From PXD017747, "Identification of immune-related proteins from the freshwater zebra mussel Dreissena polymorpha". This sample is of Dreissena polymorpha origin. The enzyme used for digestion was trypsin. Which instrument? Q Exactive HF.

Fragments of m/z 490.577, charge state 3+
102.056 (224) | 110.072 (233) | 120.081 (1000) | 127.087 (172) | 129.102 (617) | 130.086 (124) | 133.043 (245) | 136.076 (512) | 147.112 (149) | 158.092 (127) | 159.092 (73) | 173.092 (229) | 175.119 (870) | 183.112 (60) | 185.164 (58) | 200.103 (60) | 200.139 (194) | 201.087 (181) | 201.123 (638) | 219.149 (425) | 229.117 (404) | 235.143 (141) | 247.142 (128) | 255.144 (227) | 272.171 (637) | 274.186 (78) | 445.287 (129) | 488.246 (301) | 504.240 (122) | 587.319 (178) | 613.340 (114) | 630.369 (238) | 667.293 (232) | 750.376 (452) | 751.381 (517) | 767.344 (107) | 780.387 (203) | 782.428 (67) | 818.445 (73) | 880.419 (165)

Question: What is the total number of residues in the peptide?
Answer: Number of residues: 13.

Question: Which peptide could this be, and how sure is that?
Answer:
* VFSGTC[+57.0215]STGQK[+43.0058]VR 0.90

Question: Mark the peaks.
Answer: y1 +R = 175.119, y2 +V = 274.186, y3 +K[+43.0058] = 445.287, y5 +GQ = 630.369, y7 +ST = 818.445, b2 +VF = 247.142, y1-17 = 158.092, y5-17 = 613.340, a2 = 219.149, Imm-F = 120.081, Imm-C(cam) = 133.043

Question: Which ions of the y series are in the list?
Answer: y1, y2, y3, y5 and y7.